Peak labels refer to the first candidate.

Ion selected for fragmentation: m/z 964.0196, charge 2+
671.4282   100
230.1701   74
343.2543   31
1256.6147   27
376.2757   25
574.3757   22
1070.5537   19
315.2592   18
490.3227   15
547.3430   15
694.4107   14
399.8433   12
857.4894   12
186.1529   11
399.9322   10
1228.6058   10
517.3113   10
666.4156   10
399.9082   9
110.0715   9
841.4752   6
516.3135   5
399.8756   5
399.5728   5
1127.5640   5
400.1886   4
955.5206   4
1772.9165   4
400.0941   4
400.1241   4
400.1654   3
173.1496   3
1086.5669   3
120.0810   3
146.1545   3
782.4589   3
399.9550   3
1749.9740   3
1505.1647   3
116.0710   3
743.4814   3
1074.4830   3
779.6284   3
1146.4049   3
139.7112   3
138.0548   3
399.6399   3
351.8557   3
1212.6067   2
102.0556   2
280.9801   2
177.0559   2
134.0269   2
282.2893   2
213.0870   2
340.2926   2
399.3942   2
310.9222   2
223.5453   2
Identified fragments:
m/z 376.28: y1 +K[TMT6plex]
m/z 574.38: y3 +PT
m/z 671.43: y4 +P
m/z 857.49: y6 +GE
m/z 1086.57: y8 +ND
m/z 343.25: b1 +[TMT6plex]-I
m/z 490.32: b2 +F
m/z 547.34: b3 +G
m/z 694.41: b4 +F
m/z 841.48: b5 +F
m/z 955.52: b6 +N
m/z 1070.55: b7 +D
m/z 1127.56: b8 +G
m/z 1256.61: b9 +E
m/z 782.46: y5-H2O
m/z 315.26: a1
m/z 666.42: a4
m/z 102.06: Imm-E
m/z 120.08: Imm-F
m/z 230.17: cleaved tag
Peptide call: [TMT6plex]-IFGFFNDGEPPTK[TMT6plex] 0.99
Modifications: a TMT 6/10/11-plex tag on the N-terminus and a TMT 6/10/11-plex tag on K13; Elemental formula: C86[13C]8H137N17[15N]2O24; Calculated monoisotopic mass: 1926.0293 Da; Precursor mass error: -2.4 ppm; Explained intensity: 71%; Cleavages seen: 11 of 12; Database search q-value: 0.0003; Observed mass: 1926.025 Da; Residues the ladder does not order: P11-T12

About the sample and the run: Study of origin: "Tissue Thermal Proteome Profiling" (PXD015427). In terms of species, the sample is from Rattus norvegicus. Thermal proteome profiling is applied to tissues from animals dosed with the histone deacetylase inhibitor panobinostat, and to whole blood, to map proteome-wide thermal stability and organ-specific target and off-target engagement. Samples heated across a temperature range are multiplexed with TMT10 labels, so each run holds several temperature points. The peptides result from digestion with trypsin. How were the spectra acquired? On Q Exactive, using HCD.